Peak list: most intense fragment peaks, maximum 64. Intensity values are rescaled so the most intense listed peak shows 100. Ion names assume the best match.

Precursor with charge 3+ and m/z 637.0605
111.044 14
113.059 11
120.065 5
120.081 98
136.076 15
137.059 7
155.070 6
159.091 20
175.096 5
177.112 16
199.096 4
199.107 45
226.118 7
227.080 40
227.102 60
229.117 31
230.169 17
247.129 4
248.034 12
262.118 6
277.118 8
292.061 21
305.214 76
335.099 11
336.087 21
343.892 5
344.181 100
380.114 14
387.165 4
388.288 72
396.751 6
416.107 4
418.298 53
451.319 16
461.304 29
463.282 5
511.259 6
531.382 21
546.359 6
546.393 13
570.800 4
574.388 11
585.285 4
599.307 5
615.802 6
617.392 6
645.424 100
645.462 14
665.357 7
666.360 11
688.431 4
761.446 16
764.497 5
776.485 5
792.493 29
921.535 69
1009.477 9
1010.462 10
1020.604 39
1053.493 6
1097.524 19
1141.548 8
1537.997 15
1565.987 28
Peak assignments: y2+ +EV at 247.129; y3+ +P at 344.181; y4+ +K(tmtpro) at 776.485; b1+ +(tmtpro)-I at 418.298; b2+ +L at 531.382; b3+ +N at 645.424; b4+ +F at 792.493; b5+ +E at 921.535; b6+ +V at 1020.604; b8+ +LK(tmtpro) at 1565.987; y2-H2O+ at 229.117; a4+ at 764.497; a8+ at 1537.997; int PE-CO at 199.107; int PE at 227.102; int NF at 262.118; int FE at 277.118; int LK(tmtpro) at 546.393; int VLK(tmtpro) at 645.462; imm. F at 120.081; cleaved tag at 305.214
First choice: (tmtpro)-ILNFEVLK(tmtpro)PEV - 0.99
Mods: a TMTpro tag on the N-terminus and a TMTpro tag on K8; Molecular formula: C78[13C]14H151N15[15N]4O23; Calculated mass: 1908.1581 Da; Mass error: +0.8 ppm; Explained intensity: 61%; Backbone bonds with an ion: 9 of 10; Observed mass: 1908.160 Da; Order taken from the database: E10-V11

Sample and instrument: Enzymatic digestion was performed using trypsin. Which instrument? Orbitrap Exploris 480. Processing: isotope clusters collapsed and converted to charge 1; other peaks left as measured.